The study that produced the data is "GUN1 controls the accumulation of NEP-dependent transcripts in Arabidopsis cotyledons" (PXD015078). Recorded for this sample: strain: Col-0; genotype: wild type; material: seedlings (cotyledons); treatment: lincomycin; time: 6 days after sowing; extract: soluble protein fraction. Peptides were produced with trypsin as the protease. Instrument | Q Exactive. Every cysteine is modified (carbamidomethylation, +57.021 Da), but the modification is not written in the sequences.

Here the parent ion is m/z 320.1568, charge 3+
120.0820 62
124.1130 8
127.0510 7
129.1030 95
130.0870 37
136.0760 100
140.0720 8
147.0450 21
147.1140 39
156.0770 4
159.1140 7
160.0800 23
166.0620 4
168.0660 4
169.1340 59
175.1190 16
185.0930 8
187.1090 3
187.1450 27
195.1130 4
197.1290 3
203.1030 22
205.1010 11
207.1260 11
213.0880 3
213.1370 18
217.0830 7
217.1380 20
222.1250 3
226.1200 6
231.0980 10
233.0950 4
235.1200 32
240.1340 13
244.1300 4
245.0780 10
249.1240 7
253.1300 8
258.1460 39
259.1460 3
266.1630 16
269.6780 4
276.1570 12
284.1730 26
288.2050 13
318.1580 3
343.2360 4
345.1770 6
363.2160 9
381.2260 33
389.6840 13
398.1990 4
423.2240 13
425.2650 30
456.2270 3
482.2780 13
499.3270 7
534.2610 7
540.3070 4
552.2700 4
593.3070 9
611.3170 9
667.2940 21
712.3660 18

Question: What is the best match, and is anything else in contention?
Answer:
1) YKDEFEK [high]

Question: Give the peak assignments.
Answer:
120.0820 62 immonium F
124.1130 8 n/a
127.0510 7 n/a
129.1030 95 y1-H2O+
130.0870 37 y1-NH3+
136.0760 100 immonium Y
140.0720 8 n/a
147.0450 21 n/a
147.1140 39 y1+
156.0770 4 n/a
159.1140 7 n/a
160.0800 23 n/a
166.0620 4 n/a
168.0660 4 n/a
169.1340 59 n/a
175.1190 16 n/a
185.0930 8 n/a
187.1090 3 n/a
187.1450 27 n/a
195.1130 4 n/a
197.1290 3 n/a
203.1030 22 n/a
205.1010 11 n/a
207.1260 11 n/a
213.0880 3 n/a
213.1370 18 n/a
217.0830 7 n/a
217.1380 20 n/a
222.1250 3 n/a
226.1200 6 n/a
231.0980 10 n/a
233.0950 4 n/a
235.1200 32 n/a
240.1340 13 n/a
244.1300 4 n/a
245.0780 10 n/a
249.1240 7 n/a
253.1300 8 n/a
258.1460 39 y2-H2O+
259.1460 3 n/a
266.1630 16 n/a
269.6780 4 n/a
276.1570 12 y2+
284.1730 26 n/a
288.2050 13 n/a
318.1580 3 n/a
343.2360 4 n/a
345.1770 6 n/a
363.2160 9 n/a
381.2260 33 n/a
389.6840 13 y6-NH3++
398.1990 4 y6++
423.2240 13 y3+
425.2650 30 n/a
456.2270 3 n/a
482.2780 13 n/a
499.3270 7 n/a
534.2610 7 y4-H2O+
540.3070 4 n/a
552.2700 4 y4+
593.3070 9 n/a
611.3170 9 n/a
667.2940 21 y5+
712.3660 18 n/a

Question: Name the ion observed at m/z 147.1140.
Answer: m/z 147.1140, ion y1+, the last residue (K), charge 1+.